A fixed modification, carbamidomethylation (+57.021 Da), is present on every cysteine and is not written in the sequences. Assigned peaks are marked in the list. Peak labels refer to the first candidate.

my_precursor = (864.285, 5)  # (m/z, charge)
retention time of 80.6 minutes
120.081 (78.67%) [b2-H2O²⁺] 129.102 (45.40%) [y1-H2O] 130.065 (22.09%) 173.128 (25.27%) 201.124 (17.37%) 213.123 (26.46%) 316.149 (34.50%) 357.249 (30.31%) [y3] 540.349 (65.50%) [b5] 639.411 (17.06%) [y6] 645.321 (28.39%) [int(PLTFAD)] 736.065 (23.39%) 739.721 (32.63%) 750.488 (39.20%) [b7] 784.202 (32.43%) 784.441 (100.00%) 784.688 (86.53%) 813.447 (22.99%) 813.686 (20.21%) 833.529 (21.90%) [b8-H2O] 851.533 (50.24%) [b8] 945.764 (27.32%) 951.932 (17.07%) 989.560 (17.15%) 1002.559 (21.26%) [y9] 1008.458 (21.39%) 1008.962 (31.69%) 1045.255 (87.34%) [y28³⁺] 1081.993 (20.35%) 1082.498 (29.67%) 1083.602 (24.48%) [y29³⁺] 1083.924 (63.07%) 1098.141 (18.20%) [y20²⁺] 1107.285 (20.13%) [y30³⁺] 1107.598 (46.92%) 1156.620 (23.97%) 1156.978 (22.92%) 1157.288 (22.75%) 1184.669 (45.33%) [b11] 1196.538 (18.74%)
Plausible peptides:
* KQGLLPLTFADPADYNKIHPVDKLTIQGLKDFTPGKPLK, highly likely
Modified residues: none
Chemical formula: C201H322N50O55
Explained intensity: 42%
Protein: Aconitate hydratase, mitochondrial (ACO2, Q99798)
Location: 701-739
Species: Homo sapiens
Residues whose order the peaks leave open: K1-L5, P6-L7, P12-H19, P20-K30, D31-T33, P34-K36, P37-K39

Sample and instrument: The sample was sourced from Homo sapiens. Conditions of this sample: extract: whole proteome; method: triplex SILAC (light/medium/heavy), basic reversed-phase fractionation, Q Exactive; silac mix: light lenalidomide 1 uM, medium lenalidomide 10 uM, heavy DMSO; fraction: 09. Digest: trypsin. The method of fragmentation was HCD.